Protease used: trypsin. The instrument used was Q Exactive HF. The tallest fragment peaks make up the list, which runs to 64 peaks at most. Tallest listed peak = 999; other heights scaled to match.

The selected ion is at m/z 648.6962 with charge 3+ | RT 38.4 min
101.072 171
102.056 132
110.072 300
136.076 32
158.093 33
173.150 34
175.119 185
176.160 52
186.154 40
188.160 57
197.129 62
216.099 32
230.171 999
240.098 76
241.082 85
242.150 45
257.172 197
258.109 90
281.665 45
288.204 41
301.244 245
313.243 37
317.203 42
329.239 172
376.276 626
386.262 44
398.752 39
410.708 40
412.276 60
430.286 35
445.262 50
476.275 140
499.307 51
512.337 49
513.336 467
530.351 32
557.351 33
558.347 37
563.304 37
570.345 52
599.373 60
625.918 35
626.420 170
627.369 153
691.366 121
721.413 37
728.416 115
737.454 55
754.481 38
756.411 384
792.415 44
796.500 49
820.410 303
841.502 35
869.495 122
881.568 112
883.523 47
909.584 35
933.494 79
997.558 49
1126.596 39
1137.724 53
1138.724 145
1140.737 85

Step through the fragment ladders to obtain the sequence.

Precursor m/z 648.6962 at 3+ works out to 1943.067 Da neutral mass.

From the C-terminus, the y series, with water plus one proton (19.018) as its origin:
y1 376.276: +357.258 = K(+229.16)
y2 513.336: +137.060 = H
y3 626.420: +113.084 = L/I
y4 754.481: +128.061 = Q
y5 883.523: +129.042 = E
What remains between the final y ion and the whole peptide (MH+)? 1060.55 = residues left unassigned

b ions, from the N-terminus, starting at a proton (1.007):
b1 329.239: +328.232 = V with the terminal +229.16
b2 476.275: +147.036 = M(+15.99)
b3 563.304: +87.029 = S
b4 691.366: +128.062 = Q
b5 820.410: +129.044 = E
b6 933.494: +113.084 = L/I

Between the cleavages of b 933.494 and y 883.523, by the precursor mass: 128.06 = Q

matched_peptide = [+229.1629]-VM[+15.9949]SQEIQEQLHK[+229.1629]; calculated_mass = 1943.055 Da. The steps do not tell L from I, so the letters chosen there are not shown by the ladders.

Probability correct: 0.99
Assigned peaks: 376.276 y1; 513.336 y2; 257.172 y2++; 626.420 y3; 754.481 y4; 883.523 y5; 329.239 b1; 476.275 b2; 563.304 b3; 691.366 b4; 820.410 b5; 933.494 b6; 737.454 y4-NH3; 412.276 b2-CH4SO; 499.307 b3-CH4SO; 627.369 b4-CH4SO; 756.411 b5-CH4SO; 869.495 b6-CH4SO; 997.558 b7-CH4SO; 1126.596 b8-CH4SO; 301.244 a1; 792.415 a5; 216.099 int. SQ; 240.098 int. QE-H2O; 242.150 int. IQ; 258.109 int. QE; 101.072 immonium Q; 102.056 immonium E; 110.072 immonium H; 230.171 cleaved tag